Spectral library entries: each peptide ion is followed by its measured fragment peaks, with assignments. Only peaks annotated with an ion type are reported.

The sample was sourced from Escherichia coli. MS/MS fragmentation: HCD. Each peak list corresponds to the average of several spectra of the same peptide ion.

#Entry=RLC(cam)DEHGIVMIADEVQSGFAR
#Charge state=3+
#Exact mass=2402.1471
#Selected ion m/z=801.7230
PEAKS
175.119: 0.178 = y1
246.156: 0.052 = y2
324.130: 0.066 = internal EHG
406.179: 0.220 = b6(2+)
434.690: 1.000 = b7(2+)
450.246: 0.095 = y4
491.232: 0.652 = b8(2+)
537.283: 0.188 = y5
540.766: 0.904 = b9(2+)
545.250: 0.302 = b4
606.286: 0.295 = b10(2+)
648.313: 0.066 = y6-NH3
649.326: 0.051 = y6-NH3 M+1
662.826: 0.065 = b11(2+)
665.336: 0.270 = y6
674.291: 0.156 = b5
698.349: 0.059 = b12(2+)
755.859: 0.068 = b13(2+)
756.354: 0.071 = b13(2+) M+1
764.404: 0.253 = y7
811.349: 0.103 = b6
868.372: 0.104 = b7
875.435: 0.049 = y8-H2O
893.447: 0.272 = y8
981.458: 0.111 = b8
1008.473: 0.447 = y9
1079.510: 0.783 = y10
1192.594: 0.330 = y11
1211.563: 0.065 = b10
1323.636: 0.330 = y12
1422.702: 0.189 = y13
Probability correct: 0.99

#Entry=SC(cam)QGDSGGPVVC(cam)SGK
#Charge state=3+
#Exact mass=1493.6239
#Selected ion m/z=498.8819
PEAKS
129.102: 0.259 = y1-H2O
130.086: 0.079 = y1-NH3
133.043: 0.087 = imm C(cam)
147.113: 0.202 = y1
204.134: 0.168 = y2
220.075: 0.062 = a2
248.070: 0.254 = b2
254.149: 0.065 = internal GPV
291.166: 0.365 = y3
301.114: 0.070 = internal QGD
373.696: 0.164 = y7(2+)
376.128: 0.046 = b3
451.196: 0.626 = y4
548.177: 0.096 = b5
550.265: 1.000 = y5
617.198: 0.052 = b6-H2O
649.333: 0.500 = y6
731.241: 0.110 = b8-H2O
746.386: 0.314 = y7
749.252: 0.190 = b8
803.406: 0.056 = y8
Probability correct: 0.99